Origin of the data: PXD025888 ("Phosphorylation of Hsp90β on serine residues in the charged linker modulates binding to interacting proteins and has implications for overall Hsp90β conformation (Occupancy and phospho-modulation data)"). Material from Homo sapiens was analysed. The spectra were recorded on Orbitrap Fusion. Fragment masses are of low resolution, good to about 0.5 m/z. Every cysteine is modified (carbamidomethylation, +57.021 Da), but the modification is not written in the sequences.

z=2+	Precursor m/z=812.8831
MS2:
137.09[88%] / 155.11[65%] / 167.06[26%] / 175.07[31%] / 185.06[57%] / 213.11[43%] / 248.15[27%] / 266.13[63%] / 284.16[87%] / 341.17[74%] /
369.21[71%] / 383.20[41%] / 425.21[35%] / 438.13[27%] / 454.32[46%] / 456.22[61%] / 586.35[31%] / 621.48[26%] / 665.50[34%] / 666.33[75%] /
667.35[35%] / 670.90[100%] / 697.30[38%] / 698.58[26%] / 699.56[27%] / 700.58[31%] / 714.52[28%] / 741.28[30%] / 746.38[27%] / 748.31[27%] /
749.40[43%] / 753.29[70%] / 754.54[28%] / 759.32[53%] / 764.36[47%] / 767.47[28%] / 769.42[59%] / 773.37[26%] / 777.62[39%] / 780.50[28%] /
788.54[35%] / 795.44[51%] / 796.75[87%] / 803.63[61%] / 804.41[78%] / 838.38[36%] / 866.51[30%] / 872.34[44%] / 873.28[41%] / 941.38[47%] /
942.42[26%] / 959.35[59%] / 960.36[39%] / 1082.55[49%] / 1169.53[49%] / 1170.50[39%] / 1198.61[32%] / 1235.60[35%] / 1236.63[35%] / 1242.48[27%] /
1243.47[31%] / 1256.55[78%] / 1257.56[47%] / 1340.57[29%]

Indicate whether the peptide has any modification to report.
Yes. To report: a heavy SILAC label on K16.

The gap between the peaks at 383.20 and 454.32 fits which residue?
The gap is 71.12, which matches alanine (A), residue mass 71.04.

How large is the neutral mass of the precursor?
1623.752 Da, found by subtracting 1.00728 from the m/z and multiplying the difference by 2.

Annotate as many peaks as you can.
137.09 is y1-H2O, 155.11 is y1, 175.07 is b2, 284.16 is y2, 341.17 is a4, 369.21 is b4, 383.20 is y3, 438.13 is b5-H2O, 454.32 is y4, 456.22 is b5, 666.33 is y6, 667.35 is y6 isotope, 697.30 is y13++, 741.28 is b8-H2O, 753.29 is y7, 759.32 is b8, 769.42 is y15++, 803.63 is parent-H2O++, 866.51 is y8, 872.34 is b9, 941.38 is b10-H2O, 942.42 is b10-H2O isotope, 959.35 is b10, 960.36 is b10 isotope, 1082.55 is y10, 1169.53 is y11, 1170.50 is y11 isotope, 1242.48 is b13, 1256.55 is y12, 1257.56 is y12 isotope

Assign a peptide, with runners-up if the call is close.
SSGHSSSELSPDAVEK[+8.0142], high